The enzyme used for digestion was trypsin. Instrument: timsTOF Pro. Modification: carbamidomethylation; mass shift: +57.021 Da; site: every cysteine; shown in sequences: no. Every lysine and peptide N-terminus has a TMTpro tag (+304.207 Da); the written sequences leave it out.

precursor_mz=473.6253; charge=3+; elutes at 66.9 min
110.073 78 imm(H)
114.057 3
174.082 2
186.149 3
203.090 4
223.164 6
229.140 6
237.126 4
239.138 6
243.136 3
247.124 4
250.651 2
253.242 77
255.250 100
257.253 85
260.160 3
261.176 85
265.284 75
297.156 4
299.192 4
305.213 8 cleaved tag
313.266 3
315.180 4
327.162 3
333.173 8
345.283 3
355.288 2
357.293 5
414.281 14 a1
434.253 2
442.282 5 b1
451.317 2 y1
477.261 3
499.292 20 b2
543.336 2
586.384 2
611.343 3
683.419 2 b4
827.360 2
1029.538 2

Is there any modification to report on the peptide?
No.

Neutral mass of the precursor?
Result 1417.854 Da; calc: (m/z − 1.00728) × 3.

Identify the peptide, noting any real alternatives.
HGLAIGDK
Confidence: 95%
Other contenders: -

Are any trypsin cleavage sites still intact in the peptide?
Count: 0.

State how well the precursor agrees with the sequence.
That is an error of +0.2 ppm, since the calculated m/z is 473.6252.

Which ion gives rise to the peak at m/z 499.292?
The peak at m/z 499.292 comes from b2, that is, the first 2 residues (HG), charge 1+.